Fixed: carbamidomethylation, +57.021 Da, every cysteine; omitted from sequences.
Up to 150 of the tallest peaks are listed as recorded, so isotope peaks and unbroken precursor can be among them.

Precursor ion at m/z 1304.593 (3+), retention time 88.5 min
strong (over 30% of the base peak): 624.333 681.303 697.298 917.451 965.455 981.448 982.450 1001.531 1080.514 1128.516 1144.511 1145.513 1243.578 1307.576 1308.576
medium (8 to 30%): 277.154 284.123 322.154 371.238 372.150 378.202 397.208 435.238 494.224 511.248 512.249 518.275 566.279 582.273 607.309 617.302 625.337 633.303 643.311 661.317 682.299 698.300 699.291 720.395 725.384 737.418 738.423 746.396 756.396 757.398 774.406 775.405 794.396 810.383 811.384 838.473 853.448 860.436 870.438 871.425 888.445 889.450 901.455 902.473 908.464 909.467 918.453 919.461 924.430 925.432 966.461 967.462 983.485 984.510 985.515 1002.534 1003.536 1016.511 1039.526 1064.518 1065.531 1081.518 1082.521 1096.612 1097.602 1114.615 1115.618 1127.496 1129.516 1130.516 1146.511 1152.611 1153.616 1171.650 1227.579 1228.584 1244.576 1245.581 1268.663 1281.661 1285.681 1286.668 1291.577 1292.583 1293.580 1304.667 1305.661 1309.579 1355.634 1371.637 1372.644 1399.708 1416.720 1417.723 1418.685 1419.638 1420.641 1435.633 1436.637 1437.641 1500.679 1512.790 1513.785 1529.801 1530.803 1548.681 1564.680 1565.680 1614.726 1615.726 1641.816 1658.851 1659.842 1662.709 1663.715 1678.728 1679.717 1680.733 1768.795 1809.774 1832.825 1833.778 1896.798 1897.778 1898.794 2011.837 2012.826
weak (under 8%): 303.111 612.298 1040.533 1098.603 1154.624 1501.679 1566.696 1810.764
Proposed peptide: IYTPEGLNILGNMIEGNADSMNEQYYGNIDM(+15.99)LM(+15.99)R
Confidence: firm
PTMs: oxidation on M31 and oxidation on M33; Explained intensity: 68%; Bonds covered: 27 of 33; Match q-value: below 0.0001; Protein match: Uncharacterized protein (100118565, A0A7M6UW47); Location: 353-386
Fragment assignments: y8 = 981.45 | y9 = 1144.51 | y10 = 1307.58 | y5 = 697.30 | b9 = 1001.53 | y8 M+1 = 982.45 | y8-CH4SO = 917.45 | y9 M+1 = 1145.51 | y9-CH4SO = 1080.51 | internal PEGLNI = 624.33 | y10 M+1 = 1308.58 | y10-CH4SO = 1243.58 | b2 = 277.15 | b10 = 1114.62 | b9 M+1 = 1002.53 | y2 = 322.15 | y3 = 435.24 | b8 = 888.45 | y9-CH4SO M+1 = 1081.52 | y11 = 1435.63 | y5-CH4SO = 633.30 | y4 = 582.27 | y8-CH4SO M+1 = 918.45 | b9-NH3 = 984.51 | y9 M+2 = 1146.51 | b13 = 1416.72 | y6 = 810.38 | b3 = 378.20 | internal PEGLN = 511.25 | y7 = 924.43 | b7-H2O = 756.40 | b10 M+1 = 1115.62 | y11 M+1 = 1436.64 | y5 M+1 = 698.30 | y13 = 1678.73 | y13 M+1 = 1679.72 | y10-CH4SO M+1 = 1244.58 | y10 M+2 = 1309.58 | b13 M+1 = 1417.72 | b7 = 774.41 | b10-H2O = 1096.61 | b8-NH3 = 871.43 | y11-CH4SO = 1371.64 | b14 = 1529.80 | internal PEGL = 397.21 | y12 = 1564.68 | b8 M+1 = 889.45 | internal PEGLNI M+1 = 625.34 | y7-CH4SO = 860.44 | b12 = 1285.68 | y13-CH4SO = 1614.73 | b8-H2O = 870.44 | y15 = 1896.80 | y12 M+1 = 1565.68 | internal NEQ = 372.15 | y11-CH4SO M+1 = 1372.64 | b14 M+1 = 1530.80 | b6-H2O = 643.31 | y4-CH4SO = 518.28 | y16 = 2011.84 | b13-NH3 = 1399.71 | b14-NH3 = 1512.79 | b9 M+2 = 1003.54 | internal PEG = 284.12 | y13-CH4SO M+1 = 1615.73 | y10-CH4SO M+2 = 1245.58 | y9-CH4SO M+2 = 1082.52 | b9-NH3 M+1 = 985.52 | y16 M+1 = 2012.83 | y11 M+2 = 1437.64 | y3-CH4SO = 371.24 | b15 M+1 = 1659.84 | b15 = 1658.85 | b6 = 661.32 | y9-NH3 = 1127.50 | internal PEGLN M+1 = 512.25 | b15-NH3 = 1641.82 | y12-CH4SO = 1500.68 | y7 M+1 = 925.43 | b7-H2O M+1 = 757.40 | y6 M+1 = 811.38 | y8-CH4SO M+2 = 919.46 | b11 = 1171.65 | y14 = 1809.77 | y13 M+2 = 1680.73 | b7 M+1 = 775.41 | b12-NH3 = 1268.66 | b14-NH3 M+1 = 1513.79 | y12 M+2 = 1566.70 | y14 M+1 = 1810.76 | y12-CH4SO M+1 = 1501.68 | internal GNM = 303.11

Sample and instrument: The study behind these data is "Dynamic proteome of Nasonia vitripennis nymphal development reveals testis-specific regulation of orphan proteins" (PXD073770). Sample organism: Nasonia vitripennis. Protease for the digest: trypsin. What were the spectra measured on? Q Exactive HF.